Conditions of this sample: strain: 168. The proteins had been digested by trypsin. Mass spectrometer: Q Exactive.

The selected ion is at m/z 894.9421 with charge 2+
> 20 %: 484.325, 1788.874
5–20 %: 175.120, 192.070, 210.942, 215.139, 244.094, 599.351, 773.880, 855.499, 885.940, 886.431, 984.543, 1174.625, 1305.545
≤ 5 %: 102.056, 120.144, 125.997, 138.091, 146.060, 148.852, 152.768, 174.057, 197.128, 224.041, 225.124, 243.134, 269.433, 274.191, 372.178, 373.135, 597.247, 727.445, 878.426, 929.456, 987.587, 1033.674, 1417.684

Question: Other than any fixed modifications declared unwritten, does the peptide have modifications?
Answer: Reportable modification: yes; oxidation to kynurenine on W6.

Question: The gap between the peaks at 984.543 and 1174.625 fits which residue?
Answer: Peak-to-peak difference 190.082; matches tryptophan (W) with oxidation to kynurenine, residue mass 190.074.

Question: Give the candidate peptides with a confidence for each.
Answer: EIENEW[Trp->Kynurenin]EQKDPLVR, strong, 90%

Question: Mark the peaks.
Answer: 484.325 = y4; 1788.874 = parent; 175.120 = y1; 215.139 = a2; 1305.545 = b10; 984.543 = y8; 599.351 = y5; 1174.625 = y9; 886.431 = parent-NH3++; 855.499 = y7; 773.880 = y12++; 244.094 = internal EN; 885.940 = parent-H2O++; 727.445 = y6; 102.056 = a1; 225.124 = b2-H2O; 274.191 = y2; 597.247 = b5-H2O; 373.135 = internal ENE; 372.178 = b3; 243.134 = b2

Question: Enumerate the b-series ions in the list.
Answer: b2, b3 and b10.

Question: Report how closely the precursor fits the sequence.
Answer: The calculated m/z equals 894.9418; accordingly, the error equals +0.4 ppm.

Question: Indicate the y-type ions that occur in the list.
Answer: y1, y2, y4, y5, y6, y7, y8, y9 and y12.

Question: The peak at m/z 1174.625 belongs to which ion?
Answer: m/z 1174.625: y9, the last 9 residues (WEQKDPLVR), charge 1+.